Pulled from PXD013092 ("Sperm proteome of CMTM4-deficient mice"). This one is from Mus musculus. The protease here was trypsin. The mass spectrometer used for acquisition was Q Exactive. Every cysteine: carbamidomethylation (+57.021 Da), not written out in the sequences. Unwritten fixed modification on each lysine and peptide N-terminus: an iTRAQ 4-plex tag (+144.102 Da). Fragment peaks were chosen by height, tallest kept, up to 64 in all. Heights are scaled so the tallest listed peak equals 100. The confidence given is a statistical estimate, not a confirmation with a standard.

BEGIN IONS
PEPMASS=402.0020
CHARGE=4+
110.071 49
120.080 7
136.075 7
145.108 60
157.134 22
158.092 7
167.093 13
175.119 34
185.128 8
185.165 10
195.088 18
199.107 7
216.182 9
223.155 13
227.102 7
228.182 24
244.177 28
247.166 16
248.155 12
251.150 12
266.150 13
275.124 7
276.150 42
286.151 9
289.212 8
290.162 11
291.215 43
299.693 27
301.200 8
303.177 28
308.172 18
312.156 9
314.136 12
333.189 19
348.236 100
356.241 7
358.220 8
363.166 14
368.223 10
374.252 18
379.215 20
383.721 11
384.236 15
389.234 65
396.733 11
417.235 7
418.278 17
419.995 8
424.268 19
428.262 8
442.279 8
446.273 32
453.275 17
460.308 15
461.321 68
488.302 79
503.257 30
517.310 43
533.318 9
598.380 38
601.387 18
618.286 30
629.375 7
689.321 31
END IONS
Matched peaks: 291.215 is y1 +K, 348.236 is y2 +G, 461.321 is y3 +L, 598.380 is y4 +H, 299.693 is y4++, 368.223 is y5++ +H, 396.733 is y6++ +G, 453.275 is y7++ +L, 276.150 is b1 +M, 389.234 is b2 +I, 488.302 is b3 +V, 601.387 is b4 +I, 248.155 is a1, 460.308 is a3, 167.093 is internal-GH-CO, 195.088 is internal-GH, 223.155 is internal-HL-CO, 251.150 is internal-HL, 275.124 is internal-HH, 308.172 is internal-LGH, 110.071 is imm. H, 145.108 is tag ion
Putative peptide: MIVIVLGHHLGK [confident]
Precursor error: -3.2 ppm | Bond coverage: 11 of 11